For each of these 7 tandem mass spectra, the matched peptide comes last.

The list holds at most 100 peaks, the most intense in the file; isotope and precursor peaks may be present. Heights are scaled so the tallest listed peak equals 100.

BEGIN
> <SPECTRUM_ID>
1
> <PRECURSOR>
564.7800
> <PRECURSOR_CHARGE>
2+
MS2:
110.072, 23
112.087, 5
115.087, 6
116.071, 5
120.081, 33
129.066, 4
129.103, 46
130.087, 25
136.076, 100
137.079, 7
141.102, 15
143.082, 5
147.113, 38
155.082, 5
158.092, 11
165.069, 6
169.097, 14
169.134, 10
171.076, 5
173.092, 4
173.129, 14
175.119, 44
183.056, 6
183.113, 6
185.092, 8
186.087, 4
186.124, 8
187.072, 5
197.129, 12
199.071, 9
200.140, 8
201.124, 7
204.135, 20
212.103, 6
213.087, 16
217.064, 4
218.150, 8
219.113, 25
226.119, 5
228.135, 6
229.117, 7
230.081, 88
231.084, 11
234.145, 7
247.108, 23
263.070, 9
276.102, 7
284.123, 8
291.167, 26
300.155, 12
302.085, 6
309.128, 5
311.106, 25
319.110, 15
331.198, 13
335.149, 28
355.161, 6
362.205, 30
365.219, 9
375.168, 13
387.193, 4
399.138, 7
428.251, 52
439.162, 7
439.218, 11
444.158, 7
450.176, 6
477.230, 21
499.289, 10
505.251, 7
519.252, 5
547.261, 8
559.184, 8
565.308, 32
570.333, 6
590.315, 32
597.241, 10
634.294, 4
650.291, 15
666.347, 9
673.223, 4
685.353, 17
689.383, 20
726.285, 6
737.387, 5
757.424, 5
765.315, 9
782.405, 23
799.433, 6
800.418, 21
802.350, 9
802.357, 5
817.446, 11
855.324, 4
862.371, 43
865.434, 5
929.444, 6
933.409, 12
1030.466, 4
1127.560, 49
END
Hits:
  YM[Oxidation]QVLDASGK at M+1 (90%)
Mods: oxidation on M2
Organism: Spodoptera frugiperda
Fragment matches: [(136.08, "imm(Y)"), (129.10, "y1-H2O"), (147.11, "y1"), (590.32, "y6"), (362.21, "y4"), (291.17, "y3"), (311.11, "b2"), (130.09, "y1-NH3"), (247.11, "b2-CH4SO"), (477.23, "y5"), (800.42, "y8-NH3"), (204.14, "y2"), (689.38, "y7"), (375.17, "b3-CH4SO"), (300.16, "int LDA"), (817.45, "y8"), (186.12, "y2-H2O"), (439.16, "b3"), (137.08, "imm(Y) iso1"), (799.43, "y8-H2O"), (634.29, "b5-NH3")]

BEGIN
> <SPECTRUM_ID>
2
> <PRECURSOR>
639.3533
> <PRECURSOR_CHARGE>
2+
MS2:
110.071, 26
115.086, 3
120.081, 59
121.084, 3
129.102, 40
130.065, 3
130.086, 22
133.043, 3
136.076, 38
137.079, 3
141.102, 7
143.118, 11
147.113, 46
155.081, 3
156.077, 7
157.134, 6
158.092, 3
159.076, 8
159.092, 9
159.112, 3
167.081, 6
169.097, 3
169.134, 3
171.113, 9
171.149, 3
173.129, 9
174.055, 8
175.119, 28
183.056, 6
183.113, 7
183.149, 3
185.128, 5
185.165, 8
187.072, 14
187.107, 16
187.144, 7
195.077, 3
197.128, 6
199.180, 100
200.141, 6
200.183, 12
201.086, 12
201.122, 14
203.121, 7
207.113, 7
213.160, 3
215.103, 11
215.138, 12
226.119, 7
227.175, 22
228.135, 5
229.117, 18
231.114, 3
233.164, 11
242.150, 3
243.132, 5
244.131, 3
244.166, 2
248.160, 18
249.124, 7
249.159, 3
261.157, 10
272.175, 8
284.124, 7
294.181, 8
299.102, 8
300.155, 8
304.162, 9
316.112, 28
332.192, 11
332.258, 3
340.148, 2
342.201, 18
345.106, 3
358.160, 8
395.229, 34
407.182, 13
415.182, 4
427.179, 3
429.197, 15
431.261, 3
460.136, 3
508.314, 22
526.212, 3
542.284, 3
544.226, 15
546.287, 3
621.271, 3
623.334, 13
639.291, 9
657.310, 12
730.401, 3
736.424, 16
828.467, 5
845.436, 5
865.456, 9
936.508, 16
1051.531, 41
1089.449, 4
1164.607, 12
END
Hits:
  ILDAELDLFTK (99%)
Mods: none
Fragment matches: [(199.18, "a2"), (120.08, "imm(F)"), (147.11, "y1"), (1051.53, "y9"), (129.10, "y1-H2O"), (395.23, "y3"), (316.11, "int DAE"), (227.18, "b2"), (508.31, "y4"), (130.09, "y1-NH3"), (342.20, "b3"), (229.12, "int LD"), (248.16, "y2"), (936.51, "y8"), (736.42, "y6"), (429.20, "int LDAE"), (201.12, "int LD-CO"), (187.07, "int DA"), (623.33, "y5"), (201.09, "int AE"), (200.18, "a2 iso1"), (1164.61, "y10"), (215.14, "int EL-CO"), (233.16, "int LF-CO"), (261.16, "int LF"), (865.46, "y7"), (300.16, "int LDA"), (358.16, "int ELD"), (159.08, "int DA-CO"), (249.12, "int FT"), (243.13, "int EL"), (121.08, "imm(F) iso1"), (542.28, "b5"), (231.11, "int FT-H2O"), (340.15, "int ELD-H2O")]

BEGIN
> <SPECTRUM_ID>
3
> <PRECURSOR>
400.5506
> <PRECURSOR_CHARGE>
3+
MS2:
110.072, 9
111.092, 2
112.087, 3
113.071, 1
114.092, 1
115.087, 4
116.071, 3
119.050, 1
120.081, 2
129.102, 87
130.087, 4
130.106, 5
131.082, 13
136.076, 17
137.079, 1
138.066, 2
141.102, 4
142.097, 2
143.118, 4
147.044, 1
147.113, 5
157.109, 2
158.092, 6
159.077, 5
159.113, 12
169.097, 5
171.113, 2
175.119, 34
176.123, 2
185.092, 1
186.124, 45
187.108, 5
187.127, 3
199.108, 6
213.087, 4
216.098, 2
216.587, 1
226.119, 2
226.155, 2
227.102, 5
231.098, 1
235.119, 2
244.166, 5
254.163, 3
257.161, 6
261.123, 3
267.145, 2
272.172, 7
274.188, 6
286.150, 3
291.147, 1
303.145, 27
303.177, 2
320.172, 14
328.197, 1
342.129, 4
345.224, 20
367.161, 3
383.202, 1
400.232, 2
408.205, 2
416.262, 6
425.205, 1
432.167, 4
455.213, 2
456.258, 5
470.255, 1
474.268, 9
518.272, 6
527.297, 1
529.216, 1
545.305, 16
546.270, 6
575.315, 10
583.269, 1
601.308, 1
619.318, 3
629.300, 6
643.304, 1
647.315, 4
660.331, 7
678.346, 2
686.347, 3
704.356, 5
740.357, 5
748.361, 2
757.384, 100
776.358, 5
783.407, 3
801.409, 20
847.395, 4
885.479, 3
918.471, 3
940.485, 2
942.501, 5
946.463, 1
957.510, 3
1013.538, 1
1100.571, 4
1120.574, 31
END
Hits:
  VSAGKPDELQR (99%)
Mods: none
Fragment matches: [(757.38, "y6"), (175.12, "y1"), (545.31, "y4"), (159.11, "a2"), (660.33, "y5"), (416.26, "y3"), (158.09, "y1-NH3"), (257.16, "int AGK"), (169.10, "b2-H2O"), (187.11, "b2"), (740.36, "y6-NH3"), (942.50, "y8"), (342.13, "int PDE"), (1100.57, "y10"), (885.48, "y7"), (112.09, "imm(R-NH3)"), (286.15, "y2-NH3"), (176.12, "y1 iso1"), (455.21, "int PDEL"), (303.18, "y2"), (157.11, "y1-H2O"), (216.10, "int SAG"), (1013.54, "y9"), (527.30, "y4-H2O"), (583.27, "int PDELQ"), (643.30, "y5-NH3")]

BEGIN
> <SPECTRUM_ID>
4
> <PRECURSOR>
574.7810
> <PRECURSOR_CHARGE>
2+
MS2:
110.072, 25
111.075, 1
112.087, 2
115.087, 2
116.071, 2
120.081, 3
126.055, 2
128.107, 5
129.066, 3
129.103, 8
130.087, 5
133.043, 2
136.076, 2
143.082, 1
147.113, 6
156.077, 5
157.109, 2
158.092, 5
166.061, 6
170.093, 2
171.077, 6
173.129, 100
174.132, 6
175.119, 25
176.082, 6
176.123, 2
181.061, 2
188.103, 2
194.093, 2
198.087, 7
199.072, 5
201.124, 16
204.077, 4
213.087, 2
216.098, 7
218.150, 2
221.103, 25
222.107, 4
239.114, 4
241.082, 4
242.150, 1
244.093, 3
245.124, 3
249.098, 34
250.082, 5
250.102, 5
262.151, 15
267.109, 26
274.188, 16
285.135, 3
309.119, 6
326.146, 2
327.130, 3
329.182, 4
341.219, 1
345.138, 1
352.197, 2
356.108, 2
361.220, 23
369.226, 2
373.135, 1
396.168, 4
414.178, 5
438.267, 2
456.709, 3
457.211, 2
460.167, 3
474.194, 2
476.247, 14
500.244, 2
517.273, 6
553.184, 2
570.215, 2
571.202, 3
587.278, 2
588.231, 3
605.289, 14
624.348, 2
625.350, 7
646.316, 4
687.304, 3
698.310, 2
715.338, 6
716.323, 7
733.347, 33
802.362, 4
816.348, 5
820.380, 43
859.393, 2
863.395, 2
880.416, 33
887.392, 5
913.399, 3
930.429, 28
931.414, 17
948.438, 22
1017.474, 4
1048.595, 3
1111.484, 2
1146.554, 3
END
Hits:
  SIQSQEDVSR (99%)
Mods: none
Fragment matches: [(173.13, "a2"), (820.38, "y7"), (733.35, "y6"), (930.43, "y8-H2O"), (175.12, "y1"), (361.22, "y3"), (948.44, "y8"), (931.41, "y8-NH3"), (201.12, "b2"), (262.15, "y2"), (476.25, "y4"), (605.29, "y5"), (716.32, "y6-NH3"), (198.09, "int QS-H2O"), (216.10, "int QS"), (174.13, "a2 iso1"), (715.34, "y6-H2O"), (158.09, "y1-NH3"), (329.18, "b3"), (802.36, "y7-H2O"), (460.17, "int SQED"), (245.12, "y2-NH3"), (327.13, "int SQE-H2O"), (587.28, "y5-H2O"), (188.10, "int QS-CO"), (112.09, "imm(R-NH3)"), (176.12, "y1 iso1"), (157.11, "y1-H2O"), (373.14, "int QED"), (242.15, "int IQ"), (345.14, "int SQE")]

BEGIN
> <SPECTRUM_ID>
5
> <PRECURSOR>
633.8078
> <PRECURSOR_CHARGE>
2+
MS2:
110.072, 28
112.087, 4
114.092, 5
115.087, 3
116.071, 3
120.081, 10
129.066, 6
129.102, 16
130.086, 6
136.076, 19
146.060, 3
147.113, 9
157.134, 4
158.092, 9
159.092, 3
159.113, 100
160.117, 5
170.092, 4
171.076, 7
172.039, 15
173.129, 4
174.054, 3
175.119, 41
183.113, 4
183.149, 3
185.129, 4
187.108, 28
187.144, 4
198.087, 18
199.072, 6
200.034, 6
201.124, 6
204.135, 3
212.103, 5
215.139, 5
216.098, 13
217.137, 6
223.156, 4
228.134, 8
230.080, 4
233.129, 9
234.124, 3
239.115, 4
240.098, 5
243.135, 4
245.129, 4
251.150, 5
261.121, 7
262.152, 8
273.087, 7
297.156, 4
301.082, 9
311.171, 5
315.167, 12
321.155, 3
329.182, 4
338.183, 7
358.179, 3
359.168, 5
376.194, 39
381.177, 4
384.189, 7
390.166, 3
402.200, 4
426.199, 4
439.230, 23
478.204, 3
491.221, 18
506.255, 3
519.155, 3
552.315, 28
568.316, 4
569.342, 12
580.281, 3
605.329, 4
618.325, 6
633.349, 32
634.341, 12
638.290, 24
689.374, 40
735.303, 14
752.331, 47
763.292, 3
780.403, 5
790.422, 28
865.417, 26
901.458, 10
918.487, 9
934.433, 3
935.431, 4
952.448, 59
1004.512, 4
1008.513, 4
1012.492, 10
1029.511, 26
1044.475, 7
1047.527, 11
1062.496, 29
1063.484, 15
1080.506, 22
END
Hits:
  SVQSLNFDNSR (99%)
Mods: none
Fragment matches: [(159.11, "a2"), (952.45, "y8"), (752.33, "y6"), (175.12, "y1"), (376.19, "y3"), (1062.50, "y9-H2O"), (187.11, "b2"), (865.42, "y7"), (638.29, "y5"), (1080.51, "y9"), (491.22, "y4"), (198.09, "int QS-H2O"), (1063.48, "y9-NH3"), (735.30, "y6-NH3"), (216.10, "int QS"), (315.17, "b3"), (120.08, "imm(F)"), (158.09, "y1-NH3"), (228.13, "int VQ"), (262.15, "y2"), (384.19, "b4-H2O"), (201.12, "int SL"), (160.12, "a2 iso1"), (311.17, "int QSL-H2O"), (359.17, "y3-NH3"), (173.13, "int SL-CO"), (402.20, "b4"), (297.16, "b3-H2O"), (935.43, "y8-NH3"), (112.09, "imm(R-NH3)"), (329.18, "int QSL"), (230.08, "int DN"), (183.11, "int SL-H2O"), (934.43, "y8-H2O")]

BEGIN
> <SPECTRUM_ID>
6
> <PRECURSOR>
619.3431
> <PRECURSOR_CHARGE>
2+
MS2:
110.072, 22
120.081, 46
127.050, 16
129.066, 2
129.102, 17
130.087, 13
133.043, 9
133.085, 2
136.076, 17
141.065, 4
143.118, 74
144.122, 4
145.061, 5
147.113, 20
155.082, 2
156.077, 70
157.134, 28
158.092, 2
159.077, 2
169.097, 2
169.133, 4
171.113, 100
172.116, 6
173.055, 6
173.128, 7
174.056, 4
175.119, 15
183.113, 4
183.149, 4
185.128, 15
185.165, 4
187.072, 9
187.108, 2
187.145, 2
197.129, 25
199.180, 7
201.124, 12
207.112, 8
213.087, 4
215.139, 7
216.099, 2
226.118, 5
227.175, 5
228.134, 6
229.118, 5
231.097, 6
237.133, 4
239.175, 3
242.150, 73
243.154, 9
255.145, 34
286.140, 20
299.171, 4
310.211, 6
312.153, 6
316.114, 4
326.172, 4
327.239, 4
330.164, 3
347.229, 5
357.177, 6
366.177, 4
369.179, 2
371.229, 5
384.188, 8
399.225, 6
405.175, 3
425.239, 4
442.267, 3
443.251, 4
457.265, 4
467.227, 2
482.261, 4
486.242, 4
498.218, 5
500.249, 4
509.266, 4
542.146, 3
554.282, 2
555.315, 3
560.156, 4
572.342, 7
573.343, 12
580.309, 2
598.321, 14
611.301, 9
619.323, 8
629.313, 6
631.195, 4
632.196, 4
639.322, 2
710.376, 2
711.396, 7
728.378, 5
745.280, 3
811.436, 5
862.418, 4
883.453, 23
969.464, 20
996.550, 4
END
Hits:
  GLALGDILTEVH (99%)
Mods: none
Fragment matches: [(171.11, "b2"), (143.12, "a2"), (242.15, "b3"), (156.08, "y1"), (255.15, "y2"), (157.13, "int LA-CO"), (197.13, "int LT-H2O"), (883.45, "y8"), (110.07, "imm(H)"), (286.14, "int LGD"), (185.13, "int LA"), (598.32, "y5"), (201.12, "int DI-CO"), (243.15, "b3 iso1"), (384.19, "y3"), (215.14, "int LT"), (199.18, "int IL-CO"), (173.06, "int GD"), (312.15, "int TEV-H2O"), (172.12, "b2 iso1"), (231.10, "int TE"), (399.23, "int LGDI"), (357.18, "int ALGD"), (145.06, "int GD-CO"), (227.18, "int IL"), (229.12, "int DI"), (443.25, "int DILT"), (366.18, "y3-H2O"), (457.27, "int ILTE"), (237.13, "y2-H2O"), (213.09, "int TE-H2O"), (144.12, "a2 iso1"), (330.16, "int TEV"), (187.15, "int LT-CO"), (580.31, "y5-H2O"), (467.23, "y4-H2O")]

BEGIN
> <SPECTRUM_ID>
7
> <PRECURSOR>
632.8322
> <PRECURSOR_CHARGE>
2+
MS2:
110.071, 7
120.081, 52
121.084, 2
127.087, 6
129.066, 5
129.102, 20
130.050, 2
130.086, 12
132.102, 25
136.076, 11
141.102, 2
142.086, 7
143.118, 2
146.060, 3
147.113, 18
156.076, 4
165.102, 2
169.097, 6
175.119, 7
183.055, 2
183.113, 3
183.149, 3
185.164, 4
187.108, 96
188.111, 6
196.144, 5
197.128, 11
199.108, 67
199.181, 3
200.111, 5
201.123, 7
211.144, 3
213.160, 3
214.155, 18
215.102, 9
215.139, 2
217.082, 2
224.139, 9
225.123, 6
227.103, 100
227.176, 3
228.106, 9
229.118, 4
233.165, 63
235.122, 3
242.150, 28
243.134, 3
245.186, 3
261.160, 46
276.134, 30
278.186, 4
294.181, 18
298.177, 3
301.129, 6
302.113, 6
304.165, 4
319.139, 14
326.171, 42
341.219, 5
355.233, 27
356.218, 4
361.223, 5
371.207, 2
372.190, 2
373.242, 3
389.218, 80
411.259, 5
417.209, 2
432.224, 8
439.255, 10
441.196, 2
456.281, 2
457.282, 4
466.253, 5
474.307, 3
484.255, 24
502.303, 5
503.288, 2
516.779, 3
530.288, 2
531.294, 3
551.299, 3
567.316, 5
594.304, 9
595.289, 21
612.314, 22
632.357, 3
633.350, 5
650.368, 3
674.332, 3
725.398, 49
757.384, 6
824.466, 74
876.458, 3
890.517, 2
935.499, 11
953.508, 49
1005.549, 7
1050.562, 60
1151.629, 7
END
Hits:
  DVPEVLQW[Trp->Kynurenin]FK (90%)
Mods: oxidation to kynurenine on W8
Organism: Spodoptera frugiperda
Fragment matches: [(187.11, "a2"), (824.47, "y6"), (1050.56, "y8"), (120.08, "imm(F)"), (725.40, "y5"), (953.51, "y7"), (326.17, "int VPE"), (484.26, "y3"), (612.31, "y4"), (595.29, "y4-NH3"), (129.10, "y1-H2O"), (294.18, "y2"), (147.11, "y1"), (130.09, "y1-NH3"), (935.50, "y7-H2O"), (439.26, "int PEVL"), (594.30, "y4-H2O"), (215.10, "b2"), (432.22, "int LQW[Trp->Kynurenin]"), (188.11, "a2 iso1"), (757.38, "int PEVLQW[Trp->Kynurenin]"), (567.32, "int PEVLQ"), (341.22, "int VLQ"), (531.29, "int VLQW[Trp->Kynurenin]"), (516.78, "y8-H2O²⁺"), (121.08, "imm(F) iso1"), (441.20, "b4")]

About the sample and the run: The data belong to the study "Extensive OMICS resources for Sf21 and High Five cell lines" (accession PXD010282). The study covers Spodoptera frugiperda and Trichoplusia ni. The enzyme used for digestion was trypsin. Charge deconvolution was applied to those fragments whose charge was readable.